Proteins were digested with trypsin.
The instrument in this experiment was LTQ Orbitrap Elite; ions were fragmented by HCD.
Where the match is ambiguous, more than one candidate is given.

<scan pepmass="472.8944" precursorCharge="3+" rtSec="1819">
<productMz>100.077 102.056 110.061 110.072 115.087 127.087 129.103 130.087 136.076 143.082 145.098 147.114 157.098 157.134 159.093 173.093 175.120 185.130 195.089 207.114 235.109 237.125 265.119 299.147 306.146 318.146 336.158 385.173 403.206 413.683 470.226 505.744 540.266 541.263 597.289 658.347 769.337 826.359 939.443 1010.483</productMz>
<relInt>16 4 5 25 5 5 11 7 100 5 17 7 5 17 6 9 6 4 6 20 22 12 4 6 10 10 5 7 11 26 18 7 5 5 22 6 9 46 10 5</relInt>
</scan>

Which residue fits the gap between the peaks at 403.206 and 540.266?
Here the gap is 137.060, a match for histidine (H) with its residue mass of 137.059.

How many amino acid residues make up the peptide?
It contains 14 residues.

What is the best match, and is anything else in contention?
ATYAALGGDGHNNR - 99%

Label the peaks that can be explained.
175.12: y1; 403.21: y3; 540.27: y4; 597.29: y5; 299.15: y5 2+; 769.34: y7; 385.17: y7 2+; 826.36: y8; 413.68: y8 2+; 939.44: y9; 470.23: y9 2+; 1010.48: y10; 505.74: y10 2+; 541.26: y11 2+; 173.09: b2; 336.16: b3; 318.15: b3-H2O; 145.10: a2; 115.09: int(AA-CO); 143.08: int(AA); 157.13: int(AL-CO); 185.13: int(AL); 195.09: int(GH); 207.11: int(YA-CO); 235.11: int(YA); 237.13: int(TY-CO); 265.12: int(TY); 306.15: int(YAA); 110.07: imm(H); 136.08: imm(Y)

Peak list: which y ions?
y1, y3, y4, y5, y7, y8, y9, y10 and y11.

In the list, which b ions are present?
b2 and b3.

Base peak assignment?
Identity of m/z 136.076: imm(Y) - the immonium ion of tyrosine.